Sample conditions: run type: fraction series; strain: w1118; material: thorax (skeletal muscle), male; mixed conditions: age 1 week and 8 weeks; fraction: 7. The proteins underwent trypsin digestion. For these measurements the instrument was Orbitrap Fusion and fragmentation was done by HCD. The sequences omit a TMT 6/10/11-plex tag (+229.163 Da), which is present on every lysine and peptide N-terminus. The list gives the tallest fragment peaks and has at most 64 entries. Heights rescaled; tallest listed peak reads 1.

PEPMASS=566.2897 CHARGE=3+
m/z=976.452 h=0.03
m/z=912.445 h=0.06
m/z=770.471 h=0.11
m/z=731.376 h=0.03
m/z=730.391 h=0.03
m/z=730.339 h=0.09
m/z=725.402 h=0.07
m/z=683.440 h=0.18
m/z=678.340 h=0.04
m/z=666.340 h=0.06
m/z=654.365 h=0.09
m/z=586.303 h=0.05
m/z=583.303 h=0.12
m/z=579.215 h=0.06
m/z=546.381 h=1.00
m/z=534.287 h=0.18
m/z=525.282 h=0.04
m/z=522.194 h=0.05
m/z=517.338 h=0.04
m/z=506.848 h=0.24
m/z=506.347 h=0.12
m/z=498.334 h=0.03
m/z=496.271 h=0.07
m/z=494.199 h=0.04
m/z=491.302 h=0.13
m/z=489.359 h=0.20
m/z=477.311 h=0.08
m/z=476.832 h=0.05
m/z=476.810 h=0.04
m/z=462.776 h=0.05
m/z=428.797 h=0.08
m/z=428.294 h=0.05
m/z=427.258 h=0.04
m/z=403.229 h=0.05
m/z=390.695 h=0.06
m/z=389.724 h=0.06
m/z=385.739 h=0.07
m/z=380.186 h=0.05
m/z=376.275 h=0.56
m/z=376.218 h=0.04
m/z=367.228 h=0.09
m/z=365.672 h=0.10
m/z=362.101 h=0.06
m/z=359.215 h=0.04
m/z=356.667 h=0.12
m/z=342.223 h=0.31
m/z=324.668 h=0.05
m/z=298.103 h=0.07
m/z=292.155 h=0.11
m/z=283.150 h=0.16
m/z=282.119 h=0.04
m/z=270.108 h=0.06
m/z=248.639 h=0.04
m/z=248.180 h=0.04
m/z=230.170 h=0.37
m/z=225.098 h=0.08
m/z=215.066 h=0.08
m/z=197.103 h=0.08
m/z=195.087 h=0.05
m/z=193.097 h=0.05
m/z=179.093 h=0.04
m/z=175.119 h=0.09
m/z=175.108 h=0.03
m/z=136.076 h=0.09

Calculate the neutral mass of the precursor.
The m/z less the proton mass (1.00728), all multiplied by 3, is 1695.847 Da.

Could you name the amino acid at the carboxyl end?
The residue is lysine (K).

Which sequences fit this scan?
HESM(+15.99)IEAYDK
Confidence in the match: secure

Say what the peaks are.
- 136.08: imm Y
- 230.17: whole tag
- 248.64: b2++
- 283.15: b3-H2O++
- 292.16: b3++
- 356.67: b4-H2O++
- 365.67: b4++
- 367.23: b1
- 376.28: y1
- 491.30: y2
- 496.27: b2
- 583.30: b3
- 654.37: y3
- 666.34: b4-CH4SO
- 725.40: y4
- 730.34: b4

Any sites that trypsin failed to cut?
No missed sites.

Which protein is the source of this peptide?
dihydropyrimidinase (CRMP, Q8IPQ2), residues 120 to 129 (other genes whose proteins hold it: 1).